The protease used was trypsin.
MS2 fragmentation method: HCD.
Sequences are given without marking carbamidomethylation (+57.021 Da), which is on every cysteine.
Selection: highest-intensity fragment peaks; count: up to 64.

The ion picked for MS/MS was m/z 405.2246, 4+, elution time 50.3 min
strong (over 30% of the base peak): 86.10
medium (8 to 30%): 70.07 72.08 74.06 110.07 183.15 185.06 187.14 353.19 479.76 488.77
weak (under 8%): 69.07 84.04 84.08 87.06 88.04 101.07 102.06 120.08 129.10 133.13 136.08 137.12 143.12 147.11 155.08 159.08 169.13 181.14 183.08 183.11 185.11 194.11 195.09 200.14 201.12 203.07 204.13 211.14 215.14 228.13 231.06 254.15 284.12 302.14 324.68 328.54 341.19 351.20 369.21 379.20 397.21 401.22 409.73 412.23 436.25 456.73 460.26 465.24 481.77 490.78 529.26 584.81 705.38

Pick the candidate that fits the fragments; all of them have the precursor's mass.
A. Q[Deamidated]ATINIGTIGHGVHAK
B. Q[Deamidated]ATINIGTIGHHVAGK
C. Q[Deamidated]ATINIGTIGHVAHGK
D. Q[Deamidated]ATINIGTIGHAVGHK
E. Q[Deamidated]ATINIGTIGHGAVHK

Which one? C, Q[Deamidated]ATINIGTIGHVAHGK. Matches (b and y ions) = 10 for A, 11 for B, 13 for C, 11 for D and 10 for E.

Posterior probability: 95%
Peaks accounted for: {"immonium V": 72.08, "y1^2": 74.06, "immonium K-NH3": 84.08, "immonium L/I": 86.10, "immonium N": 87.06, "a1": 102.06, "immonium H": 110.07, "y1-H2O": 129.10, "y1": 147.11, "internal-GT": 159.08, "b2-H2O": 183.08, "internal-TI-CO": 187.14, "internal-GH": 195.09, "internal-IN-CO": 200.14, "y2": 204.13, "internal-TI": 215.14, "internal-IN": 228.13, "b3-H2O": 284.12, "b3": 302.14, "y6^2": 324.68, "y3": 341.19, "y7^2": 353.19, "b4-H2O": 397.21, "y8-NH3^2": 401.22, "y8^2": 409.73, "y4": 412.23, "y9^2": 460.26, "y10-H2O^2": 479.76, "y10^2": 488.77, "b5": 529.26, "y7": 705.38}